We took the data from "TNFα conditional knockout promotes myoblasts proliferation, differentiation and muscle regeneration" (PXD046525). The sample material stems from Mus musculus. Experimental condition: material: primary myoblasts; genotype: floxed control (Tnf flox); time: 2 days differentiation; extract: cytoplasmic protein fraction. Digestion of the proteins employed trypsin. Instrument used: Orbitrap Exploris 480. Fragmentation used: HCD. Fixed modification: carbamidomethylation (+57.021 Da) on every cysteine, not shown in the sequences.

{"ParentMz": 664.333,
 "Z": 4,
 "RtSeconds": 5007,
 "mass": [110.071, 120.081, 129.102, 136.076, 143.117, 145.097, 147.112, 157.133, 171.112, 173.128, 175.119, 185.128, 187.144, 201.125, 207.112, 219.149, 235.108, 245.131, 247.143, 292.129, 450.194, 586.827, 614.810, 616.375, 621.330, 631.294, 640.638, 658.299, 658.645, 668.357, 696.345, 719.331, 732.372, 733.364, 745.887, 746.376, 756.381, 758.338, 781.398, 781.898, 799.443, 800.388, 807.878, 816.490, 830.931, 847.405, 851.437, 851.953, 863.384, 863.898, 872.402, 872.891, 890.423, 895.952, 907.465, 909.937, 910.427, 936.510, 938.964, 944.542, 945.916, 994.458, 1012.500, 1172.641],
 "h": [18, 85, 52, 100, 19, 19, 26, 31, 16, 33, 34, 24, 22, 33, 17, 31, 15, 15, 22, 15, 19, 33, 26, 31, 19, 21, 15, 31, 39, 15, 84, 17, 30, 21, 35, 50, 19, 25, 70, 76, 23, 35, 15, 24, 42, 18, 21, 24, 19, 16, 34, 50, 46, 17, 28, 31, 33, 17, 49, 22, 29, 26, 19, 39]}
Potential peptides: {"VTEGPFFSEVAVYYEHFHQVIR": "99%"}
Modified residues: none; Chemical formula: C126H176N30O34; Monoisotopic mass: 2653.2965 Da; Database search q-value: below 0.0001; Observed mass: 2653.303 Da; Order not shown by the fragments: V1-T2, E3-F6, S8-E9, Y14-E15, F17-I21
Assigned peaks:
m/z 110.071: H immonium
m/z 120.081: F immonium
m/z 136.076: Y immonium
m/z 173.128: a(2)
m/z 175.119: y(1)
m/z 201.125: b(2)
m/z 614.810: y(9)^2+
m/z 696.345: y(10)^2+
m/z 745.887: y(11)^2+
m/z 781.398: y(12)^2+
m/z 781.898: y(12)^2+ M+1
m/z 799.443: y(6)
m/z 830.931: y(13)^2+
m/z 847.405: b(8)-H2O
m/z 936.510: y(7)
m/z 938.964: y(15)^2+
m/z 994.458: b(9)
m/z 1012.500: y(16)^2+